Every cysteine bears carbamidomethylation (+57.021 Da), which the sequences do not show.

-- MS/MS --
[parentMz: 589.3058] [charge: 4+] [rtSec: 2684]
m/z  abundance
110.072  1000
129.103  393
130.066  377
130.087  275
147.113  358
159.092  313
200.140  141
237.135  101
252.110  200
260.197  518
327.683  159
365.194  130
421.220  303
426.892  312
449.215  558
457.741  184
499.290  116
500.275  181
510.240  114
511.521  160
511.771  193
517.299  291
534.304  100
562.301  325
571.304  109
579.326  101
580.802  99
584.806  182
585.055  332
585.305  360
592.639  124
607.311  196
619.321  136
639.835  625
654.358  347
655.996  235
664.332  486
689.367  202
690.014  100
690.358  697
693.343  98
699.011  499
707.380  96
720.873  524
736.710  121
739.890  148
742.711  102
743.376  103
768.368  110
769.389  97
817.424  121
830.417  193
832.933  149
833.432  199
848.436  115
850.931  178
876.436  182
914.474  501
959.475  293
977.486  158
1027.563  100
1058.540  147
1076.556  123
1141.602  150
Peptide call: [Gln->pyro-Glu]-QSLHLQWTVHNLPYHQELK
Assignment confidence: 0.99
Could also be: none found
PTMs: cyclisation to pyroglutamate on the N-terminus
Elemental formula: C109H160N30O29
Precursor error: -1.1 ppm
Explained intensity: 87%
Bonds covered: 16 of 18
Taxon: Homo sapiens
Observed mass: 2353.194 Da
Order taken from the database: Q1-L3
Ions assigned:
mz,ion
110.072,Imm-H
690.358,b6
639.835,y10 2+
449.215,b4
720.873,b12 2+
260.197,y2
914.474,y7
699.011,b17 3+
664.332,b11 2+
129.103,y1-H2O
585.305,prec-NH3 4+ isotope
147.113,y1
654.358,y5
585.055,prec-NH3 4+
562.301,b5
159.092,Imm-W
426.892,y10 3+
421.220,a4
959.475,b8-H2O
517.299,y4
130.087,y1-NH3
655.996,b16 3+
689.367,y11 2+
252.110,internal HN
833.432,y13 2+ isotope
607.311,b10 2+
511.771,y16 4+ isotope
457.741,y7 2+
584.806,prec-H2O 4+
876.436,b7
500.275,y4-NH3
850.931,b14 2+
511.521,y16 4+
327.683,y5 2+
977.486,b8
1141.602,y9
832.933,y13 2+
739.890,y12 2+
1058.540,b9-H2O
365.194,internal HNL
1076.556,b9
736.710,b18 3+
817.424,y6
499.290,y4-H2O
768.368,internal PYHQEL
571.304,y9 2+
237.135,internal VH
534.304,a5
1027.563,y8

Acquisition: Organism(s): Homo sapiens. Digestion protease: trypsin. Fragmentation: HCD.